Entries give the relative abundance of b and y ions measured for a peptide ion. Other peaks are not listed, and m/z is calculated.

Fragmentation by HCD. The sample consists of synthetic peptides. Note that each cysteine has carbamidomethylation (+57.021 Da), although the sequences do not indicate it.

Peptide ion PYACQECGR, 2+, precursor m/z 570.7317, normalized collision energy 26
175.119 (1) (y1)
232.140 (4) (y2)
261.123 (37) (b2)
332.160 (19) (b3)
392.171 (8) (y3)
405.155 (4) (y6++)
440.674 (2) (y7++)
492.191 (5) (b4)
521.214 (10) (y4)
522.205 (13) (y8++)
620.250 (3) (b5)
649.272 (14) (y5)
749.292 (3) (b6)
809.303 (34) (y6)
880.340 (100) (y7)
909.323 (1) (b7)
1043.403 (30) (y8)

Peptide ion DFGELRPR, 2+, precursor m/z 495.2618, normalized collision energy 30
175.119 (14) (y1)
263.103 (7) (b2)
271.182 (19) (y4++)
272.172 (7) (y2)
320.124 (3) (b3)
364.214 (6) (y6++)
437.748 (100) (y7++)
541.357 (1) (y4)
718.352 (4) (b6)
727.421 (5) (y6)
815.405 (2) (b7)

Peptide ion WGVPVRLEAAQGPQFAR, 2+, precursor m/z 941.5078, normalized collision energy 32
175.119 (100) (y1)
244.108 (78) (b2)
343.176 (12) (b3)
618.336 (12) (y5)
675.357 (51) (y6)
695.399 (39) (b6)
745.399 (14) (b14++)
770.423 (17) (y14++)
803.416 (15) (y7)
848.468 (19) (y16++)
874.453 (16) (y8)
937.525 (55) (b8)
945.490 (93) (y9)
1008.562 (16) (b9)
1074.533 (51) (y10)
1187.617 (41) (y11)
1207.658 (39) (b11)
1264.680 (40) (b12)